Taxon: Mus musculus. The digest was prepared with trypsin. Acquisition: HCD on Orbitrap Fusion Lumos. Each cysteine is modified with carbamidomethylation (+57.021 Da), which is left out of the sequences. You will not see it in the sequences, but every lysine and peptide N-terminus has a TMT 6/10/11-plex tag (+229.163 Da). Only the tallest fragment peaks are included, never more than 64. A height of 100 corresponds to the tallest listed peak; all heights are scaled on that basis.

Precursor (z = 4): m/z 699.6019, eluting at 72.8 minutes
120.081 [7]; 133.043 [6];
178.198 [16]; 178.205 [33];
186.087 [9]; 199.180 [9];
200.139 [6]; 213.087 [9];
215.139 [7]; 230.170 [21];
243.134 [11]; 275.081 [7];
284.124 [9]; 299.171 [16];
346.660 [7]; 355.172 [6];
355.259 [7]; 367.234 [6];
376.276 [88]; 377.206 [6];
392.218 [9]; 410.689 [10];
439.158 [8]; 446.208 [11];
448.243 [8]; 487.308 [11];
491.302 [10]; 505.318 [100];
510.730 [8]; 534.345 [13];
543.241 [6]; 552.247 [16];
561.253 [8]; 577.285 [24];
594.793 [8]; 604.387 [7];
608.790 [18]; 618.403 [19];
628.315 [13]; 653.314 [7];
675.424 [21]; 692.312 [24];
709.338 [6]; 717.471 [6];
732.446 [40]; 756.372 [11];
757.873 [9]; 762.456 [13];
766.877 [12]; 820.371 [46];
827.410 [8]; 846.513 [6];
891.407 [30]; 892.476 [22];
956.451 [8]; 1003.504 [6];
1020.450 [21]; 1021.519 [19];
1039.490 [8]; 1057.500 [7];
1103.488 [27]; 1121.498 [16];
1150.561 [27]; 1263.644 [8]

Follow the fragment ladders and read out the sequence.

A precursor at m/z 699.6019 with charge 4+ means a neutral mass of 2794.378 Da.

y ladder, starting at 19.018 for water plus a proton, read from the C-terminus:
y1 376.276: +357.258 = K(+229.16)
y2 505.318: +129.042 = E
y3 618.403: +113.085 = L/I
y4 675.424: +57.021 = G
y5 732.446: +57.022 = G
y6 892.476: +160.030 = C(+57.02)
y7 1021.519: +129.043 = E
y8 1150.561: +129.042 = E
y9 1263.644: +113.083 = L/I
Whole peptide (MH+) minus the last y ion: 1531.74 = a gap that this step does not resolve

b series, reading in from the N-terminus, initial value a proton (1.007):
b1 377.206: +376.199 = M(+15.99) with the terminal +229.16
b2 448.243: +71.037 = A
b3 577.285: +129.042 = E
b4 692.312: +115.027 = D
b5 820.371: +128.059 = Q
b6 891.407: +71.036 = A
b7 1020.450: +129.043 = E
b8 1121.498: +101.048 = T

Joining the ladders at b 1121.498 and y 1263.644: 411.25 = a gap that this step does not resolve

That gives M(ox)AEDQAET(411.25 Da)LEECGGLEK; these steps do not settle the rest. L stands for leucine or isoleucine, which have the same mass.

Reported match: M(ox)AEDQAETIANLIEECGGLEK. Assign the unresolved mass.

IANL accounts for the 411.25 gap (calc. 411.248).
Peptide mass: 2794.377 Da (calculated).

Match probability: 0.99
What each peak is: 133.043 immonium C(cam), 186.087 int. AN, 215.139 int. TI, 230.170 whole tag, 243.134 int. IE, 275.081 int. CGG, 299.171 int. IAN, 376.276 y1, 377.206 b1, 448.243 b2, 487.308 y2-H2O, 505.318 y2, 577.285 b3, 618.403 y3, 628.315 b4-CH4SO, 675.424 y4, 692.312 b4, 732.446 y5, 756.372 b5-CH4SO, 820.371 b5, 827.410 b6-CH4SO, 891.407 b6, 892.476 y6, 956.451 b7-CH4SO, 1003.504 y7-H2O, 1020.450 b7, 1021.519 y7, 1057.500 b8-CH4SO, 1103.488 b8-H2O, 1121.498 b8, 1150.561 y8, 1263.644 y9